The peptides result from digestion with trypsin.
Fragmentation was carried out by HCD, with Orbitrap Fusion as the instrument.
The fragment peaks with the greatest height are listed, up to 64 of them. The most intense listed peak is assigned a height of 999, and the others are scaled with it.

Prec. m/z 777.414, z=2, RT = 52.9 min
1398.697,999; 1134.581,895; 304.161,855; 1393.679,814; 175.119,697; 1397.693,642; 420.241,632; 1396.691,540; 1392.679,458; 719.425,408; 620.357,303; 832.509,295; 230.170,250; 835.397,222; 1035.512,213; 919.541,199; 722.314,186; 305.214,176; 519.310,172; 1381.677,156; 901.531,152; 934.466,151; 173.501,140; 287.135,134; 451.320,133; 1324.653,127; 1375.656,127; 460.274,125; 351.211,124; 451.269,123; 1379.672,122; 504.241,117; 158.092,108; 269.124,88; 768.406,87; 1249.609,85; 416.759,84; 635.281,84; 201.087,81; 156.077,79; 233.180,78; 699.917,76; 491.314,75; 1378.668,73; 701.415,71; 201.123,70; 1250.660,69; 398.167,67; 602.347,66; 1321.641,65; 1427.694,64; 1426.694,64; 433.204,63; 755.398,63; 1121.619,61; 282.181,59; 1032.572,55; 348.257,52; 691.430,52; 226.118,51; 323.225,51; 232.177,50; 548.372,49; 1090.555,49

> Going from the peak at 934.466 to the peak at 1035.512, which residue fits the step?
Difference 101.046, in line with threonine (T) (residue mass 101.048).

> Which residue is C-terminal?
Residue: arginine (R).

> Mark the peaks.
175.12 y(1)
304.16 y(2)
433.20 y(3)
504.24 y(4)
635.28 y(5)
722.31 y(6)
835.40 y(7)
934.47 y(8)
1035.51 y(9)
1134.58 y(10)
420.24 b(1)
519.31 b(2)
620.36 b(3)
719.43 b(4)
832.51 b(5)
919.54 b(6)
1121.62 b(8)
1250.66 b(9)
158.09 y(1)-NH3
287.14 y(2)-NH3
602.35 b(3)-H2O
701.42 b(4)-H2O
901.53 b(6)-H2O
1032.57 b(7)-H2O
491.31 a(2)
691.43 a(4)
768.41 precursor-H2O²⁺
201.09 int(AE)
201.12 int(VT)
305.21 intact tag

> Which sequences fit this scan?
#1 [TMTpro]-DVTVLSMAEER (confidence 99%)